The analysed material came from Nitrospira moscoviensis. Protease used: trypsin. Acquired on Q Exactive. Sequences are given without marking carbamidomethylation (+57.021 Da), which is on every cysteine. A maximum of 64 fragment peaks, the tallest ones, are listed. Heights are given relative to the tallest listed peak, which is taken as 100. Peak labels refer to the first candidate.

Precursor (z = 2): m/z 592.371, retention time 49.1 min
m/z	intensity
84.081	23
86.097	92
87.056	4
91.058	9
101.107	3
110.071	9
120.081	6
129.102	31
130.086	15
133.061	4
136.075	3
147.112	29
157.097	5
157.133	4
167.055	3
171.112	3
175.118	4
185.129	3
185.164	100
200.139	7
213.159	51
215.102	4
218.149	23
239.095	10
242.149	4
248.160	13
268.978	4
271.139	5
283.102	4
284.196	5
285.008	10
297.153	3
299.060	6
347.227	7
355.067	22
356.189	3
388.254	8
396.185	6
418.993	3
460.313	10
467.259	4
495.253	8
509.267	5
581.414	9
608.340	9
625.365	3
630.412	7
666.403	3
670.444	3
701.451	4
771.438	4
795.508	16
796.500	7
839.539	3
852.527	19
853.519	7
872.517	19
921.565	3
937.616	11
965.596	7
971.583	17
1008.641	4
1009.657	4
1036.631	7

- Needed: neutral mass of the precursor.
  Evaluating 2 × (m/z − 1.00728) gives 1182.727 Da.

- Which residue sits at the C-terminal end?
  Lysine, K.

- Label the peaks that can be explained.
  - 147.112: y1 +K
- 248.160: y2 +T
- 347.227: y3 +V
- 460.313: y4 +L
- 630.412: y6 +GI
- 701.451: y7 +A
- 872.517: y9 +GN
- 971.583: y10 +V
- 213.159: b2 +VI
- 129.102: y1-H2O
- 130.086: y1-NH3
- 185.164: a2
- 157.097: int VG
- 171.112: int GI
- 242.149: int AGI
- 271.139: int VGN
- 284.196: int GIL
- 356.189: int NAGI
- 84.081: imm K-NH3
- 86.097: imm L/I
- 87.056: imm N
- 101.107: imm K

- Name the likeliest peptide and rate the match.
  VIVGNAGILVTK
Estimated probability: 99%
Likely interfering peptide: RLVLVVDGLAK, 2+, precursor 591.88. Ions: y2 218.149, y4 388.254, b5 581.414, b7 795.508, b8 852.527